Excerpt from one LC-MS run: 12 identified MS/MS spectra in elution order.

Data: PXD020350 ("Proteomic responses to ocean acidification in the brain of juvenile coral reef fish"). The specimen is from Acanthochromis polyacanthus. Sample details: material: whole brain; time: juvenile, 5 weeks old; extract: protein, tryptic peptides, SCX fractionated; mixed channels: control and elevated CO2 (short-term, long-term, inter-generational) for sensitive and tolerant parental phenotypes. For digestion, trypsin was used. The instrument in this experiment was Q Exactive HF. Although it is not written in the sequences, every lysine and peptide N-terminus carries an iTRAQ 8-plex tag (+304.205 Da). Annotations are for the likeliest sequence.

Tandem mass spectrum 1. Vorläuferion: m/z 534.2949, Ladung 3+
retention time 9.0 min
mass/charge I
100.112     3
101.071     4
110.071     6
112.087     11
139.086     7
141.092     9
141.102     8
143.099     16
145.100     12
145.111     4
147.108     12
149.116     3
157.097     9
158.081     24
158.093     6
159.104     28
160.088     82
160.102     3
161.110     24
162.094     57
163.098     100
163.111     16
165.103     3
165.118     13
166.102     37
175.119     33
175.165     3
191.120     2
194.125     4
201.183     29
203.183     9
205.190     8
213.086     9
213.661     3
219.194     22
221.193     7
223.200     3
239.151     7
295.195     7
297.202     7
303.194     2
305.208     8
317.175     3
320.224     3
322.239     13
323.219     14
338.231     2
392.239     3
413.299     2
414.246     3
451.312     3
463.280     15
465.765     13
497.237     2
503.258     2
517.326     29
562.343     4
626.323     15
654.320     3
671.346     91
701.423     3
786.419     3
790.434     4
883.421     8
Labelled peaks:
101.071 → immonium Q
112.087 → immonium R-NH3
158.093 → y1-NH3
175.119 → y1
392.239 → b1
463.280 → b2
465.765 → b6^2
503.258 → y4
562.343 → b3
654.320 → y6-NH3
671.346 → y6
701.423 → b4-NH3
883.421 → y8
Sequence: SAVRPDPAAQER
Match confidence: 99%
Alternatives: none
Modifications: only the fixed ones | Theoretical neutral mass: 1599.8636 Da | Mass error: -0.4 ppm | Order taken from the database: P5-D6, P7-A8, A9-E11

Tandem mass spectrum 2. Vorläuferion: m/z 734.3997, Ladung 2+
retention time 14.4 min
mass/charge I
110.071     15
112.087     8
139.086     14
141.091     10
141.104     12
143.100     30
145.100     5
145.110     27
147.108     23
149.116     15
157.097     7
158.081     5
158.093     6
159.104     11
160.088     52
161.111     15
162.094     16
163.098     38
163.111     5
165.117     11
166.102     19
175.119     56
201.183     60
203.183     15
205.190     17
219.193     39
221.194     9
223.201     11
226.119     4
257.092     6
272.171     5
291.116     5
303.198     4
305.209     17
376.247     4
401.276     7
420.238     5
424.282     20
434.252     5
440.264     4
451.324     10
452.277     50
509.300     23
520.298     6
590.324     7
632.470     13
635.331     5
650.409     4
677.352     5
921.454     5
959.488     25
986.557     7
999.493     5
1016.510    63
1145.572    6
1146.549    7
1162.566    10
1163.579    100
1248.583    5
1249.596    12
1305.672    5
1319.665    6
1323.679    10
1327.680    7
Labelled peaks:
112.087 → immonium R-NH3
158.093 → y1-NH3
175.119 → y1
305.209 → intact tag
424.282 → a1
452.277 → b1
509.300 → b2
590.324 → y6
677.352 → y7
959.488 → y10
999.493 → y11-NH3
1016.510 → y11
Sequence: FGPQGSGSTAVR
Match confidence: 90%
Alternatives: none
Modifications: only the fixed ones | Theoretical neutral mass: 1466.7784 Da | Mass error: +4.4 ppm | Order taken from the database: P3-G5, G7-V11

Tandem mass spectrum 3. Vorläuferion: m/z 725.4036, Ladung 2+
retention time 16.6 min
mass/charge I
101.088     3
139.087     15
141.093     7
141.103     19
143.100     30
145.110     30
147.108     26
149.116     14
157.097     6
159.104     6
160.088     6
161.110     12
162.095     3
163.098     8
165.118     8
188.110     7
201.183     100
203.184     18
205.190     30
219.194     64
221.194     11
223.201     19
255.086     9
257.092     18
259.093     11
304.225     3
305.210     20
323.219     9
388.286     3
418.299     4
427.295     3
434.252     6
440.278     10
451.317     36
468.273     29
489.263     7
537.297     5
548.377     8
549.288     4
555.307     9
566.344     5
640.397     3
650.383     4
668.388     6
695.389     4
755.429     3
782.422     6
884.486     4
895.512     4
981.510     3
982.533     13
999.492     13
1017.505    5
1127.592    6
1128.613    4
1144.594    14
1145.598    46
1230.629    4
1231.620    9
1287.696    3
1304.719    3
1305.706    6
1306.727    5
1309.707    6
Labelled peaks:
305.210 → intact tag
440.278 → a1
451.317 → y1
468.273 → b1
537.297 → b2-H2O
555.307 → b2
566.344 → y2
640.397 → a3
650.383 → b3-H2O
668.388 → b3
695.389 → y3
755.429 → b4
782.422 → y4
895.512 → y5
982.533 → y6
999.492 → b6
Sequence: YSLSEDK
Match confidence: 99%
Alternatives: none
Modifications: only the fixed ones | Theoretical neutral mass: 1448.7972 Da | Mass error: -3.2 ppm | Order taken from the database: none

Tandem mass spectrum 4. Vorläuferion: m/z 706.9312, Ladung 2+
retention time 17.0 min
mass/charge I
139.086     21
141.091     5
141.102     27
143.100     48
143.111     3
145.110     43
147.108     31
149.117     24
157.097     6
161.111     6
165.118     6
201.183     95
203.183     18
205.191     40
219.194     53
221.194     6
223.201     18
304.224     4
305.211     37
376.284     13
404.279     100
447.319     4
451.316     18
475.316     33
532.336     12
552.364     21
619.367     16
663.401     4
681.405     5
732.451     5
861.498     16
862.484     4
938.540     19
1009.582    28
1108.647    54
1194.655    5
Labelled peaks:
305.211 → intact tag
376.284 → a1
404.279 → b1
447.319 → a2
451.316 → y1
475.316 → b2
532.336 → b3
552.364 → y2
619.367 → b4
663.401 → y3-H2O
681.405 → y3
732.451 → b5
861.498 → b6
938.540 → y6
1009.582 → y7
Sequence: VAGSLETK
Match confidence: 99%
Alternatives: none
Modifications: only the fixed ones | Theoretical neutral mass: 1411.8496 Da | Mass error: -1.2 ppm | Order taken from the database: none

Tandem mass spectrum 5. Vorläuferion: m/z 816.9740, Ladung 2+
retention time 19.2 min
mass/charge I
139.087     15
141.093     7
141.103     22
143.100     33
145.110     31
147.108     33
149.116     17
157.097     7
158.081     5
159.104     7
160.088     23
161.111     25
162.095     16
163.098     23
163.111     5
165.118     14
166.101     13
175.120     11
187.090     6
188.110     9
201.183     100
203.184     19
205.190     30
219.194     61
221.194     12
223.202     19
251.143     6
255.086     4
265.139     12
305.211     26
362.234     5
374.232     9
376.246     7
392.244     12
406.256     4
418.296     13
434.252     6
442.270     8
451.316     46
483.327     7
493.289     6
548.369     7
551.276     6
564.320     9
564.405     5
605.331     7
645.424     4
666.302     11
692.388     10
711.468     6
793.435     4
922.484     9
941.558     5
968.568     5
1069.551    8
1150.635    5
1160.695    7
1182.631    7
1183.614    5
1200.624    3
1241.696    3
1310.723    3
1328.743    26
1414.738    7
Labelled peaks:
305.211 → intact tag
392.244 → b1
451.316 → y1
493.289 → b2
564.320 → b3
564.405 → y2
692.388 → b4
711.468 → y3
793.435 → b5
922.484 → b6
941.558 → y5
1069.551 → b7
1182.631 → b8
1241.696 → y8
Sequence: STAQTEFLK
Match confidence: 90%
Alternatives: none
Modifications: only the fixed ones | Theoretical neutral mass: 1631.9344 Da | Mass error: -0.6 ppm | Order taken from the database: none

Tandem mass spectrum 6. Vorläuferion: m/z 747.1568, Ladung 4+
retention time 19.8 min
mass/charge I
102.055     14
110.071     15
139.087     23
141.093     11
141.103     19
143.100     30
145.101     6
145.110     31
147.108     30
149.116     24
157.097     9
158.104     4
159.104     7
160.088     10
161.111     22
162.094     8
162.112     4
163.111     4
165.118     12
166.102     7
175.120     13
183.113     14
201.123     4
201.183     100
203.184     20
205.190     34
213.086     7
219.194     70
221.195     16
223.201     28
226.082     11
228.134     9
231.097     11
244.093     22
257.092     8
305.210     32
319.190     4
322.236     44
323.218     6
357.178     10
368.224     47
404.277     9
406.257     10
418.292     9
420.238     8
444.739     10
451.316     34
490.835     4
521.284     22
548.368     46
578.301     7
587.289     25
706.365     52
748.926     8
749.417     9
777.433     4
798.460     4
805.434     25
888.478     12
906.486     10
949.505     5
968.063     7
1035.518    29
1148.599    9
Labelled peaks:
102.055 → immonium E
305.210 → intact tag
357.178 → internal-ELN
406.257 → b1
451.316 → y1
490.835 → y3^2
521.284 → b2
548.368 → y2
578.301 → b3
706.365 → b4
777.433 → a5
805.434 → b5
888.478 → b6-H2O
906.486 → b6
1035.518 → b7
1148.599 → b8
Sequence: TDGQVTELNEVATNNDKPK
Match confidence: 90%
Alternatives: none
Modifications: only the fixed ones | Theoretical neutral mass: 2984.6183 Da | Mass error: -6.8 ppm | Order taken from the database: N9-D16

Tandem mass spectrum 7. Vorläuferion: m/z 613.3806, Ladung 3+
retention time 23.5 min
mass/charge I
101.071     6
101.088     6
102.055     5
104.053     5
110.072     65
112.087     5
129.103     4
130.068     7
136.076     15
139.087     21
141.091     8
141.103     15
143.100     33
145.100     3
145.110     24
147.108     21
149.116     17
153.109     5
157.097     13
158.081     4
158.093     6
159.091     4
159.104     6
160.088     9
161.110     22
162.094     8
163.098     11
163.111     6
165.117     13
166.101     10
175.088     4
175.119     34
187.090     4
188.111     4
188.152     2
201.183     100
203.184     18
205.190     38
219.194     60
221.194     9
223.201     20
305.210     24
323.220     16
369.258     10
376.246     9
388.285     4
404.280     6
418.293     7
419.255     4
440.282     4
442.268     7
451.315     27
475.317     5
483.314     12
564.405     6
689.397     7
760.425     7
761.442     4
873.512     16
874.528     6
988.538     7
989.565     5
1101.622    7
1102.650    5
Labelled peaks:
101.071 → immonium Q
112.087 → immonium R-NH3
158.093 → y1-NH3
175.119 → y1
305.210 → intact tag
369.258 → b1^2
483.314 → b3^2
689.397 → y6
760.425 → y7
873.512 → y8
988.538 → y9
1101.622 → y10
Sequence: KLDLASLQSVR
Match confidence: 90%
Alternatives: none
Modifications: only the fixed ones | Theoretical neutral mass: 1837.1247 Da | Mass error: -2.5 ppm | Order taken from the database: S6-V10

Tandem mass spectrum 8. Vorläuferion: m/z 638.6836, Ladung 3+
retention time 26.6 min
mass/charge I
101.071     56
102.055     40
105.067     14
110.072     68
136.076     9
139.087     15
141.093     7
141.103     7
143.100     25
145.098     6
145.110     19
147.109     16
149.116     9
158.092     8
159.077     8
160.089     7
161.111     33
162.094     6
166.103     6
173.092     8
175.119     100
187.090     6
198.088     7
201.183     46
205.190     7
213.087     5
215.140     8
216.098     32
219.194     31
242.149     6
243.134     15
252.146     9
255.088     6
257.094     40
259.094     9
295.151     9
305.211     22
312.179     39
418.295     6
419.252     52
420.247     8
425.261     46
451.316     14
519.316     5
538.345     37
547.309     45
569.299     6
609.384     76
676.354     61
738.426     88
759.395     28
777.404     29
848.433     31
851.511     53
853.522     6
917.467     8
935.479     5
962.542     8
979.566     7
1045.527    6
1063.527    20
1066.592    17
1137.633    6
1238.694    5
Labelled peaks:
101.071 → immonium Q
102.055 → immonium E
110.072 → immonium H
145.098 → internal-TA-CO
158.092 → y1-NH3
159.077 → internal-AS
173.092 → internal-TA
175.119 → y1
198.088 → internal-SQ-H2O
215.140 → internal-LE-CO
216.098 → internal-SQ
242.149 → internal-QL
243.134 → internal-LE
295.151 → y2-NH3
305.211 → intact tag
312.179 → y2
419.252 → b1
425.261 → y3
519.316 → a2
538.345 → y4
547.309 → b2
609.384 → y5
676.354 → b3
738.426 → y6
759.395 → b4-H2O
777.404 → b4
848.433 → b5
851.511 → y7
917.467 → b6-H2O
935.479 → b6
962.542 → y8-NH3
979.566 → y8
1045.527 → b7-H2O
1063.527 → b7
1066.592 → y9
1137.633 → y10
1238.694 → y11
Sequence: NQETASQLEALLHR
Match confidence: 99%
Alternatives: none
Modifications: only the fixed ones | Theoretical neutral mass: 1913.0273 Da | Mass error: +0.8 ppm | Order taken from the database: none

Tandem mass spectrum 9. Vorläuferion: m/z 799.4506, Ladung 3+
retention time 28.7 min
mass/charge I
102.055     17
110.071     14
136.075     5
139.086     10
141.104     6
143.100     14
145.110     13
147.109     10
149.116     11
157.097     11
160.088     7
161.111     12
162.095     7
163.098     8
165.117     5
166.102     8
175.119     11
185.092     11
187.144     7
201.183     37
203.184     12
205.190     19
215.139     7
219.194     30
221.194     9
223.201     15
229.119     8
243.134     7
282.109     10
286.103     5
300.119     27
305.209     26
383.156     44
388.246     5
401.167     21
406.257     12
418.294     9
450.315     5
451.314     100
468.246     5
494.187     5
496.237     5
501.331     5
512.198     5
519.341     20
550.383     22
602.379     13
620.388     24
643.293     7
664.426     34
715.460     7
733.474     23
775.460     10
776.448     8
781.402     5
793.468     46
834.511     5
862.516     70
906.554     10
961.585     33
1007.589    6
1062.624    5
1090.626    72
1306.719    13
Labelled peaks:
102.055 → immonium E
157.097 → internal-PS-CO
185.092 → internal-PS
187.144 → internal-IT-CO
215.139 → internal-IT
229.119 → internal-EV
243.134 → internal-LE
282.109 → internal-PSD-H2O
300.119 → internal-PSD
305.209 → intact tag
401.167 → internal-PSDT
406.257 → b1
451.314 → y1
501.331 → b2-H2O
519.341 → b2
550.383 → y2
602.379 → b3-H2O
620.388 → b3
643.293 → internal-PSDTIE
664.426 → y3
715.460 → b4-H2O
733.474 → b4
775.460 → y4-H2O
776.448 → y4-NH3
793.468 → y4
862.516 → b5
906.554 → y5
961.585 → b6
1007.589 → y6
1062.624 → a7
1090.626 → b7
1306.719 → y9
Sequence: TITLEVEPSDTIENVK
Match confidence: 99%
Alternatives: none
Modifications: only the fixed ones | Theoretical neutral mass: 2395.3307 Da | Mass error: -0.3 ppm | Order taken from the database: P8-D10

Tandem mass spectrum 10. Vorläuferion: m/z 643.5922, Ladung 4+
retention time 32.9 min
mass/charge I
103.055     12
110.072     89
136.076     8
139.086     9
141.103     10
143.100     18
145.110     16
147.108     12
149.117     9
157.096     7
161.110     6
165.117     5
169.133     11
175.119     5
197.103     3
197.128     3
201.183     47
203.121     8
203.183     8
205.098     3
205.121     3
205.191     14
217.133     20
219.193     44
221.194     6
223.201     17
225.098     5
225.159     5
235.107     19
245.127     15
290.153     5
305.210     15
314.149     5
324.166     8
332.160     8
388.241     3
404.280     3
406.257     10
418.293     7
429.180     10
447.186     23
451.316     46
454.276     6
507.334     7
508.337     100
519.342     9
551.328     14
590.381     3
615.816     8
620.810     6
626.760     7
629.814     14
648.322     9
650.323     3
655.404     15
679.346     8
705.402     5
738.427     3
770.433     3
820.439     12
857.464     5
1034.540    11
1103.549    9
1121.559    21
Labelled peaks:
110.072 → immonium H
197.103 → internal-SH-CO
205.098 → internal-FG
217.133 → internal-PF-CO
225.098 → internal-SH
235.107 → internal-FS
245.127 → internal-PF
305.210 → intact tag
314.149 → internal-PFS-H2O
324.166 → internal-SHV
332.160 → internal-PFS
406.257 → b1
447.186 → internal-PFSD
451.316 → y1
508.337 → y2
519.342 → b2
590.381 → b3
620.810 → b9-H2O^2
629.814 → b9^2
655.404 → y3
679.346 → b10^2
705.402 → b4
770.433 → y4
820.439 → b5
857.464 → y5
1034.540 → b7
1103.549 → b8-H2O
1121.559 → b8
Sequence: TLADDVDSHVIPFSDFGK
Match confidence: 99%
Alternatives: none
Modifications: only the fixed ones | Theoretical neutral mass: 2570.3478 Da | Mass error: -3.1 ppm | Order taken from the database: V6-D7, I11-F13

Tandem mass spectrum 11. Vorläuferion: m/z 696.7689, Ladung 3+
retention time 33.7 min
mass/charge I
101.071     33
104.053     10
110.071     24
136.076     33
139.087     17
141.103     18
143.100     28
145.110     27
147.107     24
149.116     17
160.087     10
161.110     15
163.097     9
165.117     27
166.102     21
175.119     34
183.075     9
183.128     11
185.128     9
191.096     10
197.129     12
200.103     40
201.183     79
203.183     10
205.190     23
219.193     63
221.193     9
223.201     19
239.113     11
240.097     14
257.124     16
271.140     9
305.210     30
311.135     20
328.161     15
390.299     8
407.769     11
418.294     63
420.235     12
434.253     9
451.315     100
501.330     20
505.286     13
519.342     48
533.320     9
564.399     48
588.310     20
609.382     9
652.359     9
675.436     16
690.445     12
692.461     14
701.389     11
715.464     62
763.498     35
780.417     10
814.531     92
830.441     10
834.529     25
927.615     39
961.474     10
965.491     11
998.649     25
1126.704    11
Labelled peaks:
101.071 → immonium Q
271.140 → internal-QAA
305.210 → intact tag
328.161 → internal-AQQ
390.299 → a1
418.294 → b1
451.315 → y1
501.330 → b2-H2O
519.342 → b2
564.399 → y2
675.436 → y3-NH3
692.461 → y3
715.464 → b4
763.498 → y4
814.531 → b5
834.529 → y5
927.615 → b6
998.649 → b7
1126.704 → b8
Sequence: LTPVVLAQQAAQLK
Match confidence: 99%
Alternatives: none
Modifications: only the fixed ones | Theoretical neutral mass: 2087.2928 Da | Mass error: -3.8 ppm | Order taken from the database: P3-V4

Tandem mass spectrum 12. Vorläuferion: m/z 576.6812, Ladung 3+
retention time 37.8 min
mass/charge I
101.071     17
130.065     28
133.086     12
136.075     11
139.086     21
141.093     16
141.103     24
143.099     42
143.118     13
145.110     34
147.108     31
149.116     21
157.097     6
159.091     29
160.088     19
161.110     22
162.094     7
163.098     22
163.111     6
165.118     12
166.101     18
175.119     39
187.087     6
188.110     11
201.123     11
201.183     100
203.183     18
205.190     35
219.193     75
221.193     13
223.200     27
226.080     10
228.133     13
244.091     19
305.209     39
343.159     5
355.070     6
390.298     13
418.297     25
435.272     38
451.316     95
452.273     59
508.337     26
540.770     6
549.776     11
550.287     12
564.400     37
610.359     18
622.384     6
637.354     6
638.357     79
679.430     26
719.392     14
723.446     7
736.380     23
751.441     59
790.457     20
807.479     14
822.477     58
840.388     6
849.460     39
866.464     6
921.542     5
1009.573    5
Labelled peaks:
101.071 → immonium Q
159.091 → immonium W
305.209 → intact tag
343.159 → internal-VQD
451.316 → y1
564.400 → y2
610.359 → a2
638.357 → b2
679.430 → y3
723.446 → a3
751.441 → b3
790.457 → y4-NH3
807.479 → y4
822.477 → b4
921.542 → b5
Sequence: FWLAVQDLK
Match confidence: 99%
Alternatives: none
Modifications: only the fixed ones | Theoretical neutral mass: 1727.0232 Da | Mass error: -0.8 ppm | Order taken from the database: F1-W2